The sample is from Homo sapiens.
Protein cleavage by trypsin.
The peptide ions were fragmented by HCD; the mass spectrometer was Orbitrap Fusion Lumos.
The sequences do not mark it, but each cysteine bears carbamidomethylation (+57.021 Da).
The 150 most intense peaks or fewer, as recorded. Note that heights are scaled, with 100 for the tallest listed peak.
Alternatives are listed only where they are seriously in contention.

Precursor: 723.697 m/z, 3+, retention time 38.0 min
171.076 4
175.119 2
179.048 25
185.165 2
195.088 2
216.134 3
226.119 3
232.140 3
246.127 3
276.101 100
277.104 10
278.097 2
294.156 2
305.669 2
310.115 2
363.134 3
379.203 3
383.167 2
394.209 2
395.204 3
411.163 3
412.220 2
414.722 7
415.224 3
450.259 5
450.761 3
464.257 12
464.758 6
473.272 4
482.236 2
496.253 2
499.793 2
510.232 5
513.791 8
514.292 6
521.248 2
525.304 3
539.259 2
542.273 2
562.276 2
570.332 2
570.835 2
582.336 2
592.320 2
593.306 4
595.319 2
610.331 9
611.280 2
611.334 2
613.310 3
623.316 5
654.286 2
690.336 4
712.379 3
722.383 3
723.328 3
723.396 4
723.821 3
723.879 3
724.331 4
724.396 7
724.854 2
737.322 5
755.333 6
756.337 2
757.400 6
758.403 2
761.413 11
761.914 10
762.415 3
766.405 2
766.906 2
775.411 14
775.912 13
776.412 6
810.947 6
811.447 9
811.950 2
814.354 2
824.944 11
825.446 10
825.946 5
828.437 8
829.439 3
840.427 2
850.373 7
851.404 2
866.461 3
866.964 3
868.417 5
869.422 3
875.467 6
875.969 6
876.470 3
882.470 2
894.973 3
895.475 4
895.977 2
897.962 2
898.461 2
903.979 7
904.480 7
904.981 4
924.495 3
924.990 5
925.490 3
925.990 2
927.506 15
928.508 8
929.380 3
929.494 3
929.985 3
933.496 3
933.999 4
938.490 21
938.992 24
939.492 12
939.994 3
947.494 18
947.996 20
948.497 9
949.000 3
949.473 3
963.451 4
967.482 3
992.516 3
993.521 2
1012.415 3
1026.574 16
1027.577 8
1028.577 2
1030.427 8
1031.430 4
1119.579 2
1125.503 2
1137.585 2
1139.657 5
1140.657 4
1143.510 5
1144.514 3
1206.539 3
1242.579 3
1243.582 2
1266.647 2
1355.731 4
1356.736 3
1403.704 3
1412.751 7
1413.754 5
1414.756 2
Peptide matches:
#1 SKGTVHFAVVITDGHVTGSPC (almost certain, 99%)
Mods: only the fixed ones | Formula: C94H149N27O30S | Calculated monoisotopic mass: 2168.0684 Da | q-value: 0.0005 | Precursor neutral mass: 2168.069 Da | Peptide ends: one end was not made by the enzyme
Ions assigned: 179.048 = y(1) | 276.101 = y(2) | 363.134 = y(3) | 814.354 = y(8) | 929.380 = y(9) | 1030.427 = y(10) | 1143.510 = y(11) | 1242.579 = y(12) | 216.134 = b(2) | 473.272 = b(5) | 610.331 = b(6) | 305.669 = b(6)^2+ | 757.400 = b(7) | 379.203 = b(7)^2+ | 828.437 = b(8) | 414.722 = b(8)^2+ | 927.506 = b(9) | 464.257 = b(9)^2+ | 1026.574 = b(10) | 513.791 = b(10)^2+ | 1139.657 = b(11) | 570.332 = b(11)^2+ | 1355.731 = b(13) | 1412.751 = b(14) | 775.411 = b(15)^2+ | 824.944 = b(16)^2+ | 875.467 = b(17)^2+ | 903.979 = b(18)^2+ | 947.494 = b(19)^2+ | 1012.415 = y(10)-18 | 1125.503 = y(11)-18 | 592.320 = b(6)-18 | 593.306 = b(6)-17 | 766.405 = b(15)-18^2+ | 866.461 = b(17)-18^2+ | 894.973 = b(18)-18^2+ | 938.490 = b(19)-18^2+ | 582.336 = a(6) | 195.088 = internal-GH | 294.156 = internal-GHV | 310.115 = internal-DGH | 395.204 = internal-GTVH | 411.163 = internal-TDGH | 277.104 = y(2) M+1 | 415.224 = b(8)^2+ M+1 | 464.758 = b(9)^2+ M+1 | 514.292 = b(10)^2+ M+1 | 570.835 = b(11)^2+ M+1 | 611.334 = b(6) M+1 | 758.403 = b(7) M+1 | 766.906 = b(15)-18^2+ M+1 | 775.912 = b(15)^2+ M+1 | 776.412 = b(15)^2+ M+2 | 825.446 = b(16)^2+ M+1 | 825.946 = b(16)^2+ M+2 | 829.439 = b(8) M+1 | 866.964 = b(17)-18^2+ M+1 | 875.969 = b(17)^2+ M+1 | 876.470 = b(17)^2+ M+2 | 895.475 = b(18)-18^2+ M+1 | 895.977 = b(18)-18^2+ M+2 | 904.480 = b(18)^2+ M+1 | 904.981 = b(18)^2+ M+2 | 928.508 = b(9) M+1 | 938.992 = b(19)-18^2+ M+1 | 939.492 = b(19)-18^2+ M+2 | 939.994 = b(19)-18^2+ M+3 | 947.996 = b(19)^2+ M+1 | 948.497 = b(19)^2+ M+2 | 949.000 = b(19)^2+ M+3 | 1027.577 = b(10) M+1 | 1028.577 = b(10) M+2 | 1031.430 = y(10) M+1 | 1140.657 = b(11) M+1 | 1144.514 = y(11) M+1 | 1243.582 = y(12) M+1 | 1356.736 = b(13) M+1 | 1413.754 = b(14) M+1 | 1414.756 = b(14) M+2